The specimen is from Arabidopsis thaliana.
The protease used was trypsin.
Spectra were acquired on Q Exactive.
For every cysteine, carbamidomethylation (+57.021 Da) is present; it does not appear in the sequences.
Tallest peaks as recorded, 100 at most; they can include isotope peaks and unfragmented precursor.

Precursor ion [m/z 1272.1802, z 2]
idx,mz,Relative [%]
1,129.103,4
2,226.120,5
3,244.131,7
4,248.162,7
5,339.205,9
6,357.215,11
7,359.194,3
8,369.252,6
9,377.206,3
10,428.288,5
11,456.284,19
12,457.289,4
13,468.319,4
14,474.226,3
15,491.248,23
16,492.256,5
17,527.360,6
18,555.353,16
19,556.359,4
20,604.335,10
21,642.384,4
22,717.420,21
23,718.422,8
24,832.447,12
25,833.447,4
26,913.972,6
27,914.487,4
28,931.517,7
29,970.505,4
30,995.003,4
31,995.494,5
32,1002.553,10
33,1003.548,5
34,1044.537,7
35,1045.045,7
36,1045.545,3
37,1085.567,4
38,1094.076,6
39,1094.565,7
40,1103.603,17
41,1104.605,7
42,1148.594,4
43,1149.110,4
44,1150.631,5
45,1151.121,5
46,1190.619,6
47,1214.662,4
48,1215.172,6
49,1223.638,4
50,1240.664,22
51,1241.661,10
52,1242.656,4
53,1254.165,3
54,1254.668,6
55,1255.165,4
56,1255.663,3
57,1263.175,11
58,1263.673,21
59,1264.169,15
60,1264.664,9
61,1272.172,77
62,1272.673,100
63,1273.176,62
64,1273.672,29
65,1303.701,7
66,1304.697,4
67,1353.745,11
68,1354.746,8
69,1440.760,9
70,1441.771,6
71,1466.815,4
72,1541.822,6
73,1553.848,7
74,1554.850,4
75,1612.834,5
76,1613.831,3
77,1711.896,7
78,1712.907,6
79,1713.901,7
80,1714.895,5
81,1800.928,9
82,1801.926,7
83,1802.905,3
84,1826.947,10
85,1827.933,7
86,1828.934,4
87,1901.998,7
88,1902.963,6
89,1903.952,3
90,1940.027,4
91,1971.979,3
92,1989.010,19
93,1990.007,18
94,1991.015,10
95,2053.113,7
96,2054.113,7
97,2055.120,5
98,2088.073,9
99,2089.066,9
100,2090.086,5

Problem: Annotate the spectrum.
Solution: 248.16 y2, 377.21 y3, 491.25 y4, 604.34 y5, 717.42 y6, 832.45 y7, 931.52 y8, 1002.55 y9, 1103.60 y10, 1240.66 y11, 1353.75 y12, 1466.82 y13, 1553.85 y14, 1713.90 y15, 1800.93 y16, 1902.00 y17, 1989.01 y18, 995.00 y18++, 2088.07 y19, 1044.54 y19++, 1094.08 y20++, 1150.63 y21++, 1214.66 y22++, 244.13 b2, 357.22 b3, 456.28 b4, 555.35 b5, 642.38 b6, 1190.62 b11, 1303.70 b12, 1440.76 b13, 1541.82 b14, 1612.83 b15, 1711.90 b16, 1826.95 b17, 913.97 b17++, 1940.03 b18, 970.51 b18++, 2053.11 b19, 1148.59 b21++, 129.10 y1-H2O, 359.19 y3-H2O, 474.23 y4-NH3, 914.49 y8-NH3, 1223.64 y11-NH3, 226.12 b2-H2O, 339.21 b3-H2O, 428.29 a4, 527.36 a5, 1263.18 p-H2O++, 1263.67 p-NH3++, 1272.17 p++, 457.29 b4 iso1, 492.26 y4 iso1, 556.36 b5 iso1, 718.42 y6 iso1, 833.45 y7 iso1, 1003.55 y9 iso1, 1045.05 y19++ iso1, 1045.55 y19++ iso2, 1104.61 y10 iso1, 1215.17 y22++ iso1, 1241.66 y11 iso1, 1242.66 y11 iso2, 1264.17 p-NH3++ iso1, 1264.66 p-NH3++ iso2, 1272.67 p++ iso1, 1273.18 p++ iso2, 1273.67 p++ iso3, 1304.70 b12 iso1, 1354.75 y12 iso1, 1441.77 b13 iso1, 1554.85 y14 iso1, 1613.83 b15 iso1, 1712.91 b16 iso1, 1714.90 y15 iso1, 1801.93 y16 iso1, 1990.01 y18 iso1, 1991.02 y18 iso2, 2054.11 b19 iso1, 2055.12 b19 iso2, 2089.07 y19 iso1, 2090.09 y19 iso2

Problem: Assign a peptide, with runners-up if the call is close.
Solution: DKLVVSTSCSLLHTAVDLINETK (confidence 99%)

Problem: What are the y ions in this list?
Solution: y2, y3, y4, y5, y6, y7, y8, y9, y10, y11, y12, y13, y14, y15, y16, y17, y18, y19, y20, y21 and y22.

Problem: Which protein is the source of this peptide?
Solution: 5-methyltetrahydropteroyltriglutamate--homocysteine methyltransferase 1 (MS1, O50008), residues 320 to 342; the same sequence is also encoded elsewhere (other genes: 4).

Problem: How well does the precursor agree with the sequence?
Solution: theoretical_mz=1272.1729; error=+5.7 ppm.

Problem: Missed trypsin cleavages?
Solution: 1; cleavage was missed after K2.